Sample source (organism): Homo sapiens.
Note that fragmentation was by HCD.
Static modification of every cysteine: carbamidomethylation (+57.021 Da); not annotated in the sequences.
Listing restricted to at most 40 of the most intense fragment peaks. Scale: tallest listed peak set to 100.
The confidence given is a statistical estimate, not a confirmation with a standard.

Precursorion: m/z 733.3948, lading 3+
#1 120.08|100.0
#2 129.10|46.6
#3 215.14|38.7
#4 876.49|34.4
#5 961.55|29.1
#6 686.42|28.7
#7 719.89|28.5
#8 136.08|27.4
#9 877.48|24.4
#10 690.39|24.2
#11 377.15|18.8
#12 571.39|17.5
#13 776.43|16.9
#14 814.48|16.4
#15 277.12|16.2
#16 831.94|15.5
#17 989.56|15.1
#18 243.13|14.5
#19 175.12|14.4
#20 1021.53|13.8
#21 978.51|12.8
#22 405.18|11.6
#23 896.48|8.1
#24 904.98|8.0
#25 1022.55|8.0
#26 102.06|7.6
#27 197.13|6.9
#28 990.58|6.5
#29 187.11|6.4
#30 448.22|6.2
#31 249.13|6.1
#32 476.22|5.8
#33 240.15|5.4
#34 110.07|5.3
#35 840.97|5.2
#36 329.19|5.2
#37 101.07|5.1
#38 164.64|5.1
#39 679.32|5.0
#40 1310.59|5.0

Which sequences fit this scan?
1) ELFEQLGEYKFQN(deam)ALLVR [0.98]

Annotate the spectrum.
101.07 (immonium Q) | 102.06 (a1) | 120.08 (immonium F) | 136.08 (immonium Y) | 175.12 (y1) | 215.14 (a2) | 243.13 (b2) | 249.13 (internal FE-CO) | 277.12 (internal FE) | 571.39 (y5) | 686.42 (y6) | 719.89 (y12²⁺) | 776.43 (y13²⁺) | 814.48 (y7) | 831.94 (y14-NH3²⁺) | 896.48 (y15-NH3²⁺) | 904.98 (y15²⁺) | 961.55 (y8) | 978.51 (y16²⁺)